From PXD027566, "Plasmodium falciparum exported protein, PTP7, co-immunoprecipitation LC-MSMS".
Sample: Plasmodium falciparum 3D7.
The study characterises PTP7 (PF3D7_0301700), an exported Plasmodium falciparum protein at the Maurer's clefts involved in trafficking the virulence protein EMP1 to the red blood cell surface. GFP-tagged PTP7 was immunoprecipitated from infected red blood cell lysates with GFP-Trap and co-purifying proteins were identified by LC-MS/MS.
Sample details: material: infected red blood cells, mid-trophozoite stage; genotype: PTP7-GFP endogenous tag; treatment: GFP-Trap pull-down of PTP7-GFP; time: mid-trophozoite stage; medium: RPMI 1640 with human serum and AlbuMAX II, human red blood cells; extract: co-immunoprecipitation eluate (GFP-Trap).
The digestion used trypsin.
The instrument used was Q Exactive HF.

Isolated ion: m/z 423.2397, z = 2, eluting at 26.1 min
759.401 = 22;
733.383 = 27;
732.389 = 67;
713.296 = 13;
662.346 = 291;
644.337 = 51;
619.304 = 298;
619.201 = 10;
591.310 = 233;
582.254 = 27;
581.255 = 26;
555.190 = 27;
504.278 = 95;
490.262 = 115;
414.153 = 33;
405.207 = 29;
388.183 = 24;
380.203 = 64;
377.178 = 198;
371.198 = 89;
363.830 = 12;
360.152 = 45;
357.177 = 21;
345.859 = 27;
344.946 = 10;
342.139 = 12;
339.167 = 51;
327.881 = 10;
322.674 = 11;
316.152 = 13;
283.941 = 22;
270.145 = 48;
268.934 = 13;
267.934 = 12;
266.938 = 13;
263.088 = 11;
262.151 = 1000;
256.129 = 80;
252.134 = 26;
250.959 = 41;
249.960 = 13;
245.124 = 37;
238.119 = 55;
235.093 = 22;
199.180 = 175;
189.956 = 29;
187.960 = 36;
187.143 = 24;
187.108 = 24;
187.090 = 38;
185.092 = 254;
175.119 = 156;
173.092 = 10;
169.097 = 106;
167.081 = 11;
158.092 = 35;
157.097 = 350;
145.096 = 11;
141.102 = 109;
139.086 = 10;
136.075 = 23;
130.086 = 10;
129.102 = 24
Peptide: IIDVTER [60%] or ILEIDSR [25%] or LLDLESR [5%]
The fragments do not clearly separate these candidates.
Observed mass: 844.465 Da
Interpreted peaks (top candidate): 158.092: y1-NH3 | 175.119: y1 | 199.180: a2 | 388.183: y3-NH3 | 405.207: y3 | 504.278: y4 | 619.304: y5 | 732.389: y6